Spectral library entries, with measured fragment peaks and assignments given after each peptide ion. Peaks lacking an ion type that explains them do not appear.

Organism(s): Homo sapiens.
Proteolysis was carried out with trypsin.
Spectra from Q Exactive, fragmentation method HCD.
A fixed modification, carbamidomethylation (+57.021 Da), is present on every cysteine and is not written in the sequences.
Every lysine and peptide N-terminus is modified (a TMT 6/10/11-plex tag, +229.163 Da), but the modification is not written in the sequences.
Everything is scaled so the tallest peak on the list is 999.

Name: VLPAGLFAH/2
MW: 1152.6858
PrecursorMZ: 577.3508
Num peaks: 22
110.071 305 immonium H
120.081 382 immonium F
156.077 999 y1
209.103 106 y2-H2O
226.119 54 internal-PAG
227.114 295 y2
230.170 246 tag ion
301.244 121 a1
329.239 363 b1
339.203 71 internal-LPAG
374.183 65 y3
414.329 53 a2
442.324 568 b2
544.293 25 y5
610.415 92 b4
639.441 43 a5
667.436 697 b5
752.526 212 a6
780.521 509 b6
899.595 94 a7
927.589 193 b7
998.626 67 b8
How sure: 99%

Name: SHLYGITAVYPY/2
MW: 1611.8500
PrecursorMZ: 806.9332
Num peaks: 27
136.076 283 immonium Y
182.081 38 y1
230.170 207 tag ion
261.123 67 y2-H2O
279.134 999 y2
317.202 38 b1
343.198 46 internal-GITA
426.268 39 a2
450.763 101 b6++
454.263 419 b2
492.281 579 b7-H2O++
501.287 86 b7++
527.799 63 b8-H2O++
536.805 95 b8++
537.306 100 b8++ iso1
539.350 79 a3
567.347 392 b3
730.412 180 b4
787.433 286 b5
872.520 88 a6
900.518 111 b6
983.555 58 b7-H2O
1001.571 82 b7
1002.572 103 b7 iso1
1054.594 44 b8-H2O
1072.603 103 b8
1073.608 128 b8 iso1
How sure: 99%